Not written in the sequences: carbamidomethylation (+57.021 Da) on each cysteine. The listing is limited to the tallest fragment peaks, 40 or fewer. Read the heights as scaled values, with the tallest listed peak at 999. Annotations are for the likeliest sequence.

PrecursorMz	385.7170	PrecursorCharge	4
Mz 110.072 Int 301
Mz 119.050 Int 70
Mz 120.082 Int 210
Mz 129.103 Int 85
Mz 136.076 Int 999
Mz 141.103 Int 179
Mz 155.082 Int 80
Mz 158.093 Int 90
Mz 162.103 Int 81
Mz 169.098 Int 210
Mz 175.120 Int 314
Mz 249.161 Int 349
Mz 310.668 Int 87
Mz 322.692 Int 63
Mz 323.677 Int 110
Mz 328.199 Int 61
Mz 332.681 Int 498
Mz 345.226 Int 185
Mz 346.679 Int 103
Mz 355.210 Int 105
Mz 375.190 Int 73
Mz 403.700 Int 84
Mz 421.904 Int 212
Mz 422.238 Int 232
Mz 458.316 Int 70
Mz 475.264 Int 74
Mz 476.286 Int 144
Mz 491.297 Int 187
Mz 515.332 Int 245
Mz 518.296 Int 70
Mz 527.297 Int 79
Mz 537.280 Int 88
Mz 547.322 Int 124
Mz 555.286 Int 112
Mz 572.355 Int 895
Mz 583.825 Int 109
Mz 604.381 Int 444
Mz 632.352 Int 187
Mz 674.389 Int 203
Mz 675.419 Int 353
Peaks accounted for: 175.12 y1, 345.23 y3, 458.32 y4, 515.33 y5, 572.36 y6, 355.21 y7^2, 583.83 y11^2, 632.35 y12^2, 421.90 y12^3, 158.09 y1-17, 328.20 y3-17, 249.16 a2, 110.07 imm(H), 136.08 imm(Y), 422.24 y12^3 iso1
Match: IYPERATHGGLGLR
Estimated probability: 0.99
Mods: none
Formula: C68H110N22O19
Calculated monoisotopic mass: 1538.8318 Da
Share of listed intensity explained: 53%
Backbone bonds with an ion: 8 of 13
Protein match: Neuropilin-1 (NRP1, O14786)
Protein positions: 564-577
Stretches of unproven order: I1-Y2, E4-T7, G12-L13

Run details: The sample originates from Homo sapiens. Cleavage enzyme: trypsin. Fragmented by HCD.